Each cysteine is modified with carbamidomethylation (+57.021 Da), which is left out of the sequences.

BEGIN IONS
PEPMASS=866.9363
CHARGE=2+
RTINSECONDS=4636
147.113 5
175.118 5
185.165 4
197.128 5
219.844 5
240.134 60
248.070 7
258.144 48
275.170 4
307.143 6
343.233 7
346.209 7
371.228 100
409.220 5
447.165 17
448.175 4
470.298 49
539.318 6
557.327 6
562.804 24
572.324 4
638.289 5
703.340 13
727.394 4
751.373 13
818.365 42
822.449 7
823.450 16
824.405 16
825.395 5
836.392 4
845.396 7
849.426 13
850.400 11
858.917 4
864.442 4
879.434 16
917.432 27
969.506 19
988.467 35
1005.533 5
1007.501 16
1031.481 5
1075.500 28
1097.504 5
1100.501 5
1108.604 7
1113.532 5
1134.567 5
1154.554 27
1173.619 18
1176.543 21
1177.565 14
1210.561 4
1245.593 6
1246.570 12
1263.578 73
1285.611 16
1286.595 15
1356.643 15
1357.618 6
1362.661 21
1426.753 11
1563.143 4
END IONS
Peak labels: y1 147.113 | y2 275.170 | y3 346.209 | y6 703.340 | y7 818.365 | y8 917.432 | y9 988.467 | y10 1075.500 | y11 1176.543 | y12 1263.578 | y13 1362.661 | b2 258.144 | b3 371.228 | b4 470.298 | b5 557.327 | y12-NH3 1246.570 | b2-H2O 240.134 | b5-H2O 539.318 | b7-H2O 727.394 | a3 343.233
Proposed peptides:
* (carb)-TLLVSTSAVDNNEAQK - 99%
PTMs: carbamylation on the N-terminus
Explained intensity: 58%
Bond coverage: 12 of 15
Protein match: RNA-binding protein 26 (RBM26, Q5T8P6)
Residues: 710-725

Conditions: In terms of species, the sample is from Homo sapiens. Sample details: strain: NB4; material: cells; medium: RPMI-1640; method: label-free nanoLC-MS/MS, Q Exactive, Top10 HCD. Proteins were digested with trypsin. Fragmentation was carried out by HCD.